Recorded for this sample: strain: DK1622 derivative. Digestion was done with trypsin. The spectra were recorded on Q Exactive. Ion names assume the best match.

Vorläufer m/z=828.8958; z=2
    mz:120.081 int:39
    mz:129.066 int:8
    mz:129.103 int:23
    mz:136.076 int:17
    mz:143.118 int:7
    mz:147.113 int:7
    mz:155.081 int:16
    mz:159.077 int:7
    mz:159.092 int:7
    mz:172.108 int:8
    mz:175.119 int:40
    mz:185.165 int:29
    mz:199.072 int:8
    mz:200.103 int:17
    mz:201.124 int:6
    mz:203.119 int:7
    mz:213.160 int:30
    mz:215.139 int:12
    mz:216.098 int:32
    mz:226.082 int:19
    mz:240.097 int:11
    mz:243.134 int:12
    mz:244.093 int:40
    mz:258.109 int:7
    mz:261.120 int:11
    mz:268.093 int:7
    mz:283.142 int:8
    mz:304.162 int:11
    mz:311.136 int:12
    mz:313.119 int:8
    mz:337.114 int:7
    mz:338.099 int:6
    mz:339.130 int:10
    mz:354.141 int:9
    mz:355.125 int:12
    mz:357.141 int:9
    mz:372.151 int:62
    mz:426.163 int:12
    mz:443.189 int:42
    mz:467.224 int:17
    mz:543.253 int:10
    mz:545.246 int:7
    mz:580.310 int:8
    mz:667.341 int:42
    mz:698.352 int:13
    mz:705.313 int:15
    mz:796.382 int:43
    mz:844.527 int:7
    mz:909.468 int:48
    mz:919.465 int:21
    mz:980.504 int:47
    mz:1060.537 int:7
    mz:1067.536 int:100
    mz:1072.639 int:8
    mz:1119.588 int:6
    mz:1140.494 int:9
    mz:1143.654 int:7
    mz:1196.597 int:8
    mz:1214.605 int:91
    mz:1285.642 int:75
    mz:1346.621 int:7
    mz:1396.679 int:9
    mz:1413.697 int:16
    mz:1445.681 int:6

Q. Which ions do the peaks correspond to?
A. 120.081: imm(F), 136.076: imm(Y), 159.077: int SA, 172.108: int QA-CO, 175.119: y_1, 200.103: int QA, 201.124: int SL, 215.139: int LE-CO, 216.098: a_2, 226.082: b_2-H2O, 240.097: int EQ-H2O, 243.134: int LE, 244.093: b_2, 258.109: int EQ, 304.162: y_2, 354.141: b_3-H2O, 355.125: b_3-NH3, 372.151: b_3, 426.163: b_4-NH3, 443.189: b_4, 467.224: y_3, 580.310: y_4, 667.341: y_5, 698.352: y_12-H2O^2, 796.382: y_6, 909.468: y_7, 980.504: y_8, 1067.536: y_9, 1196.597: y_10-H2O, 1214.605: y_10, 1285.642: y_11, 1396.679: y_12-NH3, 1413.697: y_12

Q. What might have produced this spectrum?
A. NEQAFSALESLYER (confidence 99%)

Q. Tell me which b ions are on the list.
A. b2, b3 and b4.

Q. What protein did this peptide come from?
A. Adventurous gliding motility protein AgmK (agmK, Q1D2V1), residues 2270 to 2283.

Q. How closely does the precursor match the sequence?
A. Theoretical m/z 828.8968; mass error -1.2 ppm.

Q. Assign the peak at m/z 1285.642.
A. m/z 1285.642 is labelled y_11, which refers to the last 11 residues (AFSALESLYER), charge 1+.